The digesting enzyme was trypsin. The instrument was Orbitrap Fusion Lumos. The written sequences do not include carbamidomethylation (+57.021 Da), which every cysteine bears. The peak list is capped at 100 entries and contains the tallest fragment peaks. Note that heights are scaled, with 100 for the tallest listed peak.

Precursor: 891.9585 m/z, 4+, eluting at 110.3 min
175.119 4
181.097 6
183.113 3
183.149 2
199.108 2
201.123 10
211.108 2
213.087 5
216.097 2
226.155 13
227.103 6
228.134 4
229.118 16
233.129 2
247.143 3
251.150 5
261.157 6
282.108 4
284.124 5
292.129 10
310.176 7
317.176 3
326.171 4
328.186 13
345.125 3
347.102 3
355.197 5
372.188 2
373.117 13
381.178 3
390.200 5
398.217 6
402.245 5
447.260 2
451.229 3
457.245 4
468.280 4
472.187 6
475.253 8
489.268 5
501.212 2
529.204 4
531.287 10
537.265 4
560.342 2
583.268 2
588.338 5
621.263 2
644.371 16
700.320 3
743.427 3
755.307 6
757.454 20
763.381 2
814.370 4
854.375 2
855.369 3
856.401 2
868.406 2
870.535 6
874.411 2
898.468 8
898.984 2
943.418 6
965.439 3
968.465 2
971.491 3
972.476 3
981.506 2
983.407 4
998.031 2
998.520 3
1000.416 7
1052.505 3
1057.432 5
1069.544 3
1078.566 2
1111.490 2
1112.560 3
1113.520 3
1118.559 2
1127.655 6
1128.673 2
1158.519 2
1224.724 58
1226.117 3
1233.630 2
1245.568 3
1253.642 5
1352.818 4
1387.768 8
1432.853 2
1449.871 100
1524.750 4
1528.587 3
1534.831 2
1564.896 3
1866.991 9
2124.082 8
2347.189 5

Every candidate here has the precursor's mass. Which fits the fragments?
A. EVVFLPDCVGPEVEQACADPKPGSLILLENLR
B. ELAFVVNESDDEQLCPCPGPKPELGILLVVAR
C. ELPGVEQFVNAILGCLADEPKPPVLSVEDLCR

A, that is, EVVFLPDCVGPEVEQACADPKPGSLILLENLR. Count of matched b and y ions: 18 for A, 1 for B and 1 for C.

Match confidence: very strong, 99%
Peak labels: 175.119 [y1]; 199.108 [int(PE-CO)]; 201.123 [a2]; 211.108 [b2-H2O]; 213.087 [int(PD)]; 226.155 [int(PK)]; 227.103 [int(PE)]; 228.134 [int(NL)]; 229.118 [b2]; 247.143 [int(VF)]; 261.157 [int(FL)]; 284.124 [int(GPE)]; 310.176 [b3-H2O]; 326.171 [int(LPD)]; 328.186 [b3]; 347.102 [int(CAD)]; 355.197 [int(PGSL)]; 373.117 [int(PDC)]; 402.245 [y3]; 447.260 [a4]; 457.245 [b4-H2O]; 468.280 [int(PGSLI)]; 472.187 [int(PDCV)]; 475.253 [b4]; 529.204 [int(PDCVG)]; 531.287 [y4]; 560.342 [a5]; 583.268 [int(PEVEQ)]; 588.338 [b5]; 644.371 [y5]; 757.454 [y6]; 870.535 [y7]; 998.031 [y18²⁺]; 1224.724 [y11]; 1253.642 [y23²⁺]; 1352.818 [y12]; 1432.853 [y13-NH3]; 1449.871 [y13]; 1564.896 [y14]; 1866.991 [y17]; 2124.082 [y19]